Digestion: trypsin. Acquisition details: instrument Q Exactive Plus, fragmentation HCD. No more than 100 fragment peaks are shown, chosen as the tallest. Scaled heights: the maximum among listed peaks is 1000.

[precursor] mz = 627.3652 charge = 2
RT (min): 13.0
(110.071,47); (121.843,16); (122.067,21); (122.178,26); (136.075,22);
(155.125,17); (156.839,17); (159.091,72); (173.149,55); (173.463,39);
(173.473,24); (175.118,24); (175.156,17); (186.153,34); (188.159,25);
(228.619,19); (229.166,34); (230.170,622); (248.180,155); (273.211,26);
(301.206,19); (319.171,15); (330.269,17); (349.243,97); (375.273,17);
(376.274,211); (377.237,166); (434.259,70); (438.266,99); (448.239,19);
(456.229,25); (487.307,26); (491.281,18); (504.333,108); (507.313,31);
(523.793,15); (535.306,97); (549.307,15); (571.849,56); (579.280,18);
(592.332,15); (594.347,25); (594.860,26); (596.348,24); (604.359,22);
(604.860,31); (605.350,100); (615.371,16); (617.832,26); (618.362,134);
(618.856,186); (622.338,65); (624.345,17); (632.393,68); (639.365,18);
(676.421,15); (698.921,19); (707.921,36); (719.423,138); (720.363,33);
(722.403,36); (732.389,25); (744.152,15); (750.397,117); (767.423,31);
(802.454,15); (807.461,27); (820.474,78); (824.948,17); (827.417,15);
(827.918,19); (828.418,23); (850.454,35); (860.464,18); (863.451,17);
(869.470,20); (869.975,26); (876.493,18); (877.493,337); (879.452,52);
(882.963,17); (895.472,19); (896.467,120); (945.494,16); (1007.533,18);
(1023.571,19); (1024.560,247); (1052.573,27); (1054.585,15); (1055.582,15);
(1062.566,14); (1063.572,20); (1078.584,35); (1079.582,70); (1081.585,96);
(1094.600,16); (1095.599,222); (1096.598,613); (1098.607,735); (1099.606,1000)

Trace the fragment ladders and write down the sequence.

Since the precursor at m/z 627.3652 has charge 2+, its neutral mass is 1252.716 Da.

y ladder, read from the C-terminal end, beginning with water plus a proton (19.018):
y1 376.274: +357.256 = K(+229.16)
y2 504.333: +128.059 = Q
y3 632.393: +128.060 = Q
y4 719.423: +87.030 = S
y5 820.474: +101.051 = T
y6 877.493: +57.019 = G
Between the last y ion and the whole peptide (MH+): 376.23 = F with the terminal +229.16

b series, N-terminal end first, starting from the mass of a proton (1.007):
b1 377.237: +376.230 = F with the terminal +229.16
b2 434.259: +57.022 = G
b3 535.306: +101.047 = T
b4 622.338: +87.032 = S
b5 750.397: +128.059 = Q
(MH+ - H2O) less the final b ion: 485.32 = a gap that could be K(+229.16) + Q

For the matched peptide, (+229.16)-FGTSQQK(+229.16), the calculated mass is 1252.718 Da.

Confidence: confident, 99%
Annotation:
- whole tag, 230.170
- a1+, 349.243
- y1+, 376.274
- b1+, 377.237
- b2+, 434.259
- y2-NH3+, 487.307
- y2+, 504.333
- a3+, 507.313
- b3+, 535.306
- a4+, 594.347
- y3-NH3+, 615.371
- precursor-H2O++, 618.362
- precursor-NH3++, 618.856
- b4+, 622.338
- y3+, 632.393
- y4+, 719.423
- a5+, 722.403
- b5-H2O+, 732.389
- b5+, 750.397
- y5-H2O+, 802.454
- y5+, 820.474
- y6-NH3+, 860.464
- y6+, 877.493